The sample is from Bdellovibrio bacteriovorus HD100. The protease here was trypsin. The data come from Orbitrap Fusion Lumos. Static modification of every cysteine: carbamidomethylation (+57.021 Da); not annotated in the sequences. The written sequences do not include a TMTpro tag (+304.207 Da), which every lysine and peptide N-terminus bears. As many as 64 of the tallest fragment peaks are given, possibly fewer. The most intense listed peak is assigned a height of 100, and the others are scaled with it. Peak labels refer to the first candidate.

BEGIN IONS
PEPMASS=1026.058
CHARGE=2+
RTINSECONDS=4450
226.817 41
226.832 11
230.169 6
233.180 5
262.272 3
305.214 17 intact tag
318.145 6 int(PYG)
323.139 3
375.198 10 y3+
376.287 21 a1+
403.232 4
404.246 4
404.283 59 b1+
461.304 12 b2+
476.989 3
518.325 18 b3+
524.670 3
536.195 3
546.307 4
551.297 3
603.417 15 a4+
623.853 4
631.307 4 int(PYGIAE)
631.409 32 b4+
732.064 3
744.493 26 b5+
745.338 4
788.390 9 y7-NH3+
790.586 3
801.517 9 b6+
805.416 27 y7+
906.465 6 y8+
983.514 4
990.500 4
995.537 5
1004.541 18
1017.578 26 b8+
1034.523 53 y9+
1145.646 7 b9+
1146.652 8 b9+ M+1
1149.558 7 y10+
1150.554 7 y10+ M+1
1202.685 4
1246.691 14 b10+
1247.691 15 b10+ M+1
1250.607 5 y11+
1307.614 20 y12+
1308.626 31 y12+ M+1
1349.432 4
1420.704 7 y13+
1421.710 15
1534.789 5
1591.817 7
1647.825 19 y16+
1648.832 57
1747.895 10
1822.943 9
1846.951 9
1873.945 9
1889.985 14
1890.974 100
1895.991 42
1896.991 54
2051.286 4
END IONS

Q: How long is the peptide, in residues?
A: Length: 17 residues.

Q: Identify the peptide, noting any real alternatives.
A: VGGLLGTDQTPYGIAER [secure, 99%]

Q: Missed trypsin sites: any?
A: No missed sites.

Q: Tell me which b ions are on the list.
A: b1, b2, b3, b4, b5, b6, b8, b9 and b10.

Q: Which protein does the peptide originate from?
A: HemG protein (hemG, Q6MHT4), residues 36 to 52.

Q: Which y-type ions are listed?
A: y3, y7, y8, y9, y10, y11, y12, y13 and y16.